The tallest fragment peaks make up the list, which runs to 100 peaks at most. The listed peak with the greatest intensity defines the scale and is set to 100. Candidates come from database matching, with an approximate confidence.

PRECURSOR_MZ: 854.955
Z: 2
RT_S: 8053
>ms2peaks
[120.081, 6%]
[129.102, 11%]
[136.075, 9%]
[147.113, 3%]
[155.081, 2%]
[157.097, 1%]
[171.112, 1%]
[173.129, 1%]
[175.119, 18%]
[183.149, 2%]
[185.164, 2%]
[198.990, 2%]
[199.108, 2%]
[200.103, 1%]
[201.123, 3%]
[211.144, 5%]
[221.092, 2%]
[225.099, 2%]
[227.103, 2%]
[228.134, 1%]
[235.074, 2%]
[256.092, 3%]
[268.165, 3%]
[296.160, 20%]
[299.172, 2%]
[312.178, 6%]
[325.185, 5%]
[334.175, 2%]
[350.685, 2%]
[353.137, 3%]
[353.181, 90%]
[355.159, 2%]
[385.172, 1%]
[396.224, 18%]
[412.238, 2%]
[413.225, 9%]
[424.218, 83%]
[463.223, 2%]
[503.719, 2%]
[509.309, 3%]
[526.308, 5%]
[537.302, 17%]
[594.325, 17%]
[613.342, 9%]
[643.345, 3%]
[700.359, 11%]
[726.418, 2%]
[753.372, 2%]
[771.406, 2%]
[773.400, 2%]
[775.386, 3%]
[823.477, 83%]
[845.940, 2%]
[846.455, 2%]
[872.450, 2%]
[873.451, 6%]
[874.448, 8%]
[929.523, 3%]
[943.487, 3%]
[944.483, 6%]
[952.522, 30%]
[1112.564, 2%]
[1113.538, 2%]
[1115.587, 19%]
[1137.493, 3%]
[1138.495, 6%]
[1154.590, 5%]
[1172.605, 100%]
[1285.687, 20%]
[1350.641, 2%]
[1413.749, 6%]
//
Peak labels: [(175.119, "y1 +R"), (312.178, "y2 +H"), (413.225, "y3 +T"), (526.308, "y4 +L"), (613.342, "y5 +S"), (726.418, "y6 +L"), (823.477, "y7 +P"), (952.522, "y8 +E"), (1115.587, "y9 +Y"), (1172.605, "y10 +G"), (1285.687, "y11 +I"), (643.345, "y11(2+)"), (1413.749, "y13 +GA"), (296.160, "b3 +[Gln->pyro-Glu]-QLA"), (353.181, "b4 +G"), (424.218, "b5 +A"), (537.302, "b6 +I"), (594.325, "b7 +G"), (1154.590, "y10-18"), (268.165, "a3"), (325.185, "a4"), (396.224, "a5"), (509.309, "a6"), (845.940, "prec-18(2+)"), (171.112, "int IG"), (173.129, "int LS-28"), (183.149, "int PL-28"), (199.108, "int EP-28"), (200.103, "int AGA"), (201.123, "int LS"), (211.144, "int PL"), (221.092, "int GY"), (227.103, "int EP"), (299.172, "int GAIG"), (334.175, "int IGY"), (136.075, "immonium Y")]
What it could be:
* [Gln->pyro-Glu]-QLAGAIGYEPLSLTHR | very strong
Molecular formula: C77H121N21O23
Monoisotopic mass: 1707.8944 Da
Explained intensity: 84%
Bond coverage: 13 of 15
Organism: Saccharomyces cerevisiae
Precursor neutral mass: 1707.895 Da
Residues the ladder does not order: Q1-A3

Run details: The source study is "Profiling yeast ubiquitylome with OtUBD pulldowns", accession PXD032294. The material is from Saccharomyces cerevisiae. Sample details: material: whole cell lysate, affinity pulldown eluate; medium: YPD; time: mid-exponential phase. Proteins were proteolysed with trypsin. Note that the instrument was Q Exactive.